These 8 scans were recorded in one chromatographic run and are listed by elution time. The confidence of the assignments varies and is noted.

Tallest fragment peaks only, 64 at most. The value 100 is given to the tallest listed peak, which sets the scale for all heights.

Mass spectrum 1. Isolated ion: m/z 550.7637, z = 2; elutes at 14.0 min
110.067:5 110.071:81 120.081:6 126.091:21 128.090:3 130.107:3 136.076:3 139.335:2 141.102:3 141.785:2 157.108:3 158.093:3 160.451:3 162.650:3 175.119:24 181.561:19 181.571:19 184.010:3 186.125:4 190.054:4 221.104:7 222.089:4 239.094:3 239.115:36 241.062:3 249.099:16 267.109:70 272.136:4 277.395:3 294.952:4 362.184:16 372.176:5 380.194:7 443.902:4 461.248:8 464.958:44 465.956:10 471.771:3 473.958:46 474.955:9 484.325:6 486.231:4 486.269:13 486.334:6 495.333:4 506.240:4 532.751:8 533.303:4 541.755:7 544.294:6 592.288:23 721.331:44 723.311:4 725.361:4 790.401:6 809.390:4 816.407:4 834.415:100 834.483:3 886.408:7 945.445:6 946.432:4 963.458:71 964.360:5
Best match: HEIEMTANR (98%)
Species: Saccharomyces cerevisiae
Precursor neutral mass: 1099.513 Da
Explained peaks:
110.067 5 ?
110.071 81 immonium H
120.081 6 ?
126.091 21 ?
128.090 3 ?
130.107 3 ?
136.076 3 ?
139.335 2 ?
141.102 3 ?
141.785 2 ?
157.108 3 y1-H2O
158.093 3 y1-NH3
160.451 3 ?
162.650 3 ?
175.119 24 y1
181.561 19 ?
181.571 19 ?
184.010 3 ?
186.125 4 ?
190.054 4 ?
221.104 7 ?
222.089 4 ?
239.094 3 ?
239.115 36 a2
241.062 3 ?
249.099 16 b2-H2O
267.109 70 b2
272.136 4 y2-NH3
277.395 3 ?
294.952 4 ?
362.184 16 b3-H2O
372.176 5 int EIE
380.194 7 b3
443.902 4 ?
461.248 8 y4
464.958 44 ?
465.956 10 ?
471.771 3 ?
473.958 46 ?
474.955 9 ?
484.325 6 ?
486.231 4 ?
486.269 13 ?
486.334 6 ?
495.333 4 ?
506.240 4 ?
532.751 8 ?
533.303 4 ?
541.755 7 precursor-H2O++
544.294 6 ?
592.288 23 y5
721.331 44 y6
723.311 4 b6-H2O
725.361 4 ?
790.401 6 ?
809.390 4 ?
816.407 4 y7-H2O
834.415 100 y7
834.483 3 ?
886.408 7 ?
945.445 6 y8-H2O
946.432 4 y8-NH3
963.458 71 y8
964.360 5 ?

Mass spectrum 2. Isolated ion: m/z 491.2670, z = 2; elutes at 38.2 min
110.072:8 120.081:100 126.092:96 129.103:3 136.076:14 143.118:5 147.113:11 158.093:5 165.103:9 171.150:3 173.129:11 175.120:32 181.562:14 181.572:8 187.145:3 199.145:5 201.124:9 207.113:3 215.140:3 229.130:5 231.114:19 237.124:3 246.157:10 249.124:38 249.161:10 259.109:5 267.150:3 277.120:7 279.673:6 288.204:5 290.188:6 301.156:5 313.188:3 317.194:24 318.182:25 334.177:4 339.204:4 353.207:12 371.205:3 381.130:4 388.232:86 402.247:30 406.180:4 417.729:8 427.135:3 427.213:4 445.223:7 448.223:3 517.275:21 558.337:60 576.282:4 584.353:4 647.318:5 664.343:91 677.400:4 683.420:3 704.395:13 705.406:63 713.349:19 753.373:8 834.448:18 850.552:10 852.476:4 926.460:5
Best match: EFFK[Acetyl]AAAR (90%)
Species: Saccharomyces cerevisiae
Precursor neutral mass: 980.519 Da
Explained peaks:
110.072 8 ?
120.081 100 immonium F
126.092 96 immonium K(ac)-NH3
129.103 3 ?
136.076 14 ?
143.118 5 immonium K(ac)
147.113 11 ?
158.093 5 y1-NH3
165.103 9 ?
171.150 3 ?
173.129 11 ?
175.120 32 y1
181.562 14 ?
181.572 8 ?
187.145 3 ?
199.145 5 ?
201.124 9 ?
207.113 3 ?
215.140 3 ?
229.130 5 y2-NH3
231.114 19 ?
237.124 3 ?
246.157 10 y2
249.124 38 a2
249.161 10 ?
259.109 5 b2-H2O
267.150 3 ?
277.120 7 b2
279.673 6 y5++
288.204 5 ?
290.188 6 int FK[Acetyl]-CO
301.156 5 ?
313.188 3 int K[Acetyl]AA
317.194 24 y3
318.182 25 int FK[Acetyl]
334.177 4 ?
339.204 4 ?
353.207 12 y6++
371.205 3 y4-NH3
381.130 4 ?
388.232 86 y4
402.247 30 ?
406.180 4 b3-H2O
417.729 8 ?
427.135 3 ?
427.213 4 ?
445.223 7 ?
448.223 3 ?
517.275 21 ?
558.337 60 y5
576.282 4 b4-H2O
584.353 4 ?
647.318 5 b5-H2O
664.343 91 ?
677.400 4 ?
683.420 3 ?
704.395 13 ?
705.406 63 y6
713.349 19 ?
753.373 8 ?
834.448 18 ?
850.552 10 ?
852.476 4 y7
926.460 5 ?

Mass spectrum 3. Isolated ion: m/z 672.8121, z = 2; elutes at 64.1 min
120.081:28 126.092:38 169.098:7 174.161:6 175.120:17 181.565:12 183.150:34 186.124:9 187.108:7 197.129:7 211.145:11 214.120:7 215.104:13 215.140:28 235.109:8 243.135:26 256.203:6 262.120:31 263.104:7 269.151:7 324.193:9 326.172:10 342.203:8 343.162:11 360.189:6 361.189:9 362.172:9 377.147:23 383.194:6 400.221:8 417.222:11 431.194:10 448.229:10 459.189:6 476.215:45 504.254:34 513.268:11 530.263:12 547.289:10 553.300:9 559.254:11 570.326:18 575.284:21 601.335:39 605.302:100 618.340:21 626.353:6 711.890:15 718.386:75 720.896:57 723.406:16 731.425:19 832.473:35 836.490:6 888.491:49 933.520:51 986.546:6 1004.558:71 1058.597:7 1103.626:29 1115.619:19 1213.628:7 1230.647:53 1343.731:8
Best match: EYNK[Acetyl]YC[Carbamidomethyl]EAIL (30%) or anything else (70%)
Precursor neutral mass: 1343.610 Da
Explained peaks:
120.081 28 ?
126.092 38 immonium K(ac)-NH3
169.098 7 ?
174.161 6 ?
175.120 17 ?
181.565 12 ?
183.150 34 ?
186.124 9 ?
187.108 7 ?
197.129 7 ?
211.145 11 ?
214.120 7 ?
215.104 13 ?
215.140 28 ?
235.109 8 ?
243.135 26 ?
256.203 6 ?
262.120 31 ?
263.104 7 ?
269.151 7 ?
324.193 9 ?
326.172 10 ?
342.203 8 ?
343.162 11 ?
360.189 6 ?
361.189 9 ?
362.172 9 ?
377.147 23 ?
383.194 6 ?
400.221 8 ?
417.222 11 ?
431.194 10 ?
448.229 10 ?
459.189 6 ?
476.215 45 ?
504.254 34 ?
513.268 11 ?
530.263 12 ?
547.289 10 ?
553.300 9 ?
559.254 11 b4-H2O
570.326 18 ?
575.284 21 ?
601.335 39 ?
605.302 100 y5
618.340 21 ?
626.353 6 ?
711.890 15 ?
718.386 75 ?
720.896 57 ?
723.406 16 ?
731.425 19 ?
832.473 35 ?
836.490 6 ?
888.491 49 ?
933.520 51 ?
986.546 6 ?
1004.558 71 ?
1058.597 7 ?
1103.626 29 ?
1115.619 19 ?
1213.628 7 ?
1230.647 53 ?
1343.731 8 ?

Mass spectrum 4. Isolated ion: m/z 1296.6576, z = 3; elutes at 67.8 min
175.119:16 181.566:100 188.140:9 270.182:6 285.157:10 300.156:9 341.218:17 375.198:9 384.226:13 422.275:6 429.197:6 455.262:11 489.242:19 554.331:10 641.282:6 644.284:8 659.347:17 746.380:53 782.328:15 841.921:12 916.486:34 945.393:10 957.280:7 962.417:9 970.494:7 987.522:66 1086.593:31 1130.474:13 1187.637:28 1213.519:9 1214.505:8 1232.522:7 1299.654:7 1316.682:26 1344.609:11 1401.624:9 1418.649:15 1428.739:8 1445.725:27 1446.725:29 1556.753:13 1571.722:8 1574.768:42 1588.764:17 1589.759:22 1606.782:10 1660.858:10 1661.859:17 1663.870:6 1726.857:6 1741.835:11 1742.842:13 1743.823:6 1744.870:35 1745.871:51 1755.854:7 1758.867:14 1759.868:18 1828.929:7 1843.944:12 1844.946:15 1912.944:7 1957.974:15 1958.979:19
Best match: no peptide assigned
Precursor neutral mass: 3886.951 Da

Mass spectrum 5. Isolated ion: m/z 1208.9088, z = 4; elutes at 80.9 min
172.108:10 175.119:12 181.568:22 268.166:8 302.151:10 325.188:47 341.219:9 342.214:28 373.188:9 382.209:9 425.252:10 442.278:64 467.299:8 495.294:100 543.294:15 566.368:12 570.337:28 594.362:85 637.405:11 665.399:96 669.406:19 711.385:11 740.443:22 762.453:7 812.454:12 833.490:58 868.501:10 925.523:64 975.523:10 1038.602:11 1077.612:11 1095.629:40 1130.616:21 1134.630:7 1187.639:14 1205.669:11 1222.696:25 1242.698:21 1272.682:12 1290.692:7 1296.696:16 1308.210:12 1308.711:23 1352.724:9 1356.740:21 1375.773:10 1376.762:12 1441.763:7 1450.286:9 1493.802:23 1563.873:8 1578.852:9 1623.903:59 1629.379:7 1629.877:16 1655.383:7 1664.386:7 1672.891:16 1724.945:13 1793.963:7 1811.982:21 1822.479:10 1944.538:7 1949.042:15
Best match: no confident match
Precursor neutral mass: 4831.606 Da

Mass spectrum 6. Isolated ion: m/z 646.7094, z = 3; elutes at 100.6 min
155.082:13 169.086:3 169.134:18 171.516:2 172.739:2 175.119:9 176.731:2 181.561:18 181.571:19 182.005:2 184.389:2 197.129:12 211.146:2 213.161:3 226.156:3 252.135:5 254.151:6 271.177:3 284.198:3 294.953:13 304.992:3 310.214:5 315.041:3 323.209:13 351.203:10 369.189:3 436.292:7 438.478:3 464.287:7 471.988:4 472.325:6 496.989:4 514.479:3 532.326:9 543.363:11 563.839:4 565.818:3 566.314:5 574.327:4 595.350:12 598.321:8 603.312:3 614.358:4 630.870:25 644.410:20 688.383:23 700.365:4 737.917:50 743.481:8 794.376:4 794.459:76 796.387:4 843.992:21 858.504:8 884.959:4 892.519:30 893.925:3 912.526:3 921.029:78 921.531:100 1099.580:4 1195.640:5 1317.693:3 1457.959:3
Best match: not identified
Precursor neutral mass: 1937.106 Da

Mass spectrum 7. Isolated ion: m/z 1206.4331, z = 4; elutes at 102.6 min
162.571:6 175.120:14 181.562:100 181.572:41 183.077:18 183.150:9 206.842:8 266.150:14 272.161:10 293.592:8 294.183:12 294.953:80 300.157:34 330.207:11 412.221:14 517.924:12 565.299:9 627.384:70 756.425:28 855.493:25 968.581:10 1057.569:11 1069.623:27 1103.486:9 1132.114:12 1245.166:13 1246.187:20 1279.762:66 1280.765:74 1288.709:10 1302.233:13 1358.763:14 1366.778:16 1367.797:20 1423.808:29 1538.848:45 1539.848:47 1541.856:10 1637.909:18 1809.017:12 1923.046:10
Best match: none found
Precursor neutral mass: 4821.703 Da

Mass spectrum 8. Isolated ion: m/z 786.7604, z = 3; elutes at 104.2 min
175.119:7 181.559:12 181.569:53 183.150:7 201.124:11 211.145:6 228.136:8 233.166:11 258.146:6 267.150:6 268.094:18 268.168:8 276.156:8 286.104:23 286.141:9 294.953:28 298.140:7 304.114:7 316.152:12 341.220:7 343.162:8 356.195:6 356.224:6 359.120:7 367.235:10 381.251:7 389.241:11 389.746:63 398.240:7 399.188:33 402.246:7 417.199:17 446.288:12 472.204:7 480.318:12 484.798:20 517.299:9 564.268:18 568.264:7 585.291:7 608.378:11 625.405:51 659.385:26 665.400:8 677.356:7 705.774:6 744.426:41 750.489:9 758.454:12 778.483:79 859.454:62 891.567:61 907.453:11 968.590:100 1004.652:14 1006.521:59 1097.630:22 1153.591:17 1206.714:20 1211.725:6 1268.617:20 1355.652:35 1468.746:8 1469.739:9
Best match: [Acetyl]-SSSLFILDENLEPLVSK[Acetyl]NIR (99%)
Species: Saccharomyces cerevisiae
Precursor neutral mass: 2357.259 Da
Explained peaks:
175.119 7 y1
181.559 12 ?
181.569 53 ?
183.150 7 ?
201.124 11 ?
211.145 6 ?
228.136 8 ?
233.166 11 ?
258.146 6 ?
267.150 6 ?
268.094 18 ?
268.168 8 ?
276.156 8 ?
286.104 23 b3-H2O
286.141 9 ?
294.953 28 ?
298.140 7 ?
304.114 7 b3
316.152 12 ?
341.220 7 ?
343.162 8 ?
356.195 6 ?
356.224 6 ?
359.120 7 int DEN
367.235 10 ?
381.251 7 ?
389.241 11 ?
389.746 63 ?
398.240 7 int K[Acetyl]NI
399.188 33 b4-H2O
402.246 7 y3
417.199 17 b4
446.288 12 ?
472.204 7 int LDEN
480.318 12 ?
484.798 20 y8++
517.299 9 ?
564.268 18 b5
568.264 7 ?
585.291 7 ?
608.378 11 ?
625.405 51 ?
659.385 26 y5
665.400 8 ?
677.356 7 b6
705.774 6 ?
744.426 41 ?
750.489 9 ?
758.454 12 y6
778.483 79 ?
859.454 62 ?
891.567 61 ?
907.453 11 ?
968.590 100 y8
1004.652 14 ?
1006.521 59 ?
1097.630 22 y9
1153.591 17 ?
1206.714 20 ?
1211.725 6 ?
1268.617 20 ?
1355.652 35 ?
1468.746 8 ?
1469.739 9 ?

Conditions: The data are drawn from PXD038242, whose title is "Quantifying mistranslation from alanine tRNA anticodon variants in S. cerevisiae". Derived from Saccharomyces cerevisiae. Conditions of this sample: material: cells; medium: medium lacking leucine and uracil. Digestion protease: trypsin. For these measurements the instrument was Orbitrap Eclipse and fragmentation was done by HCD.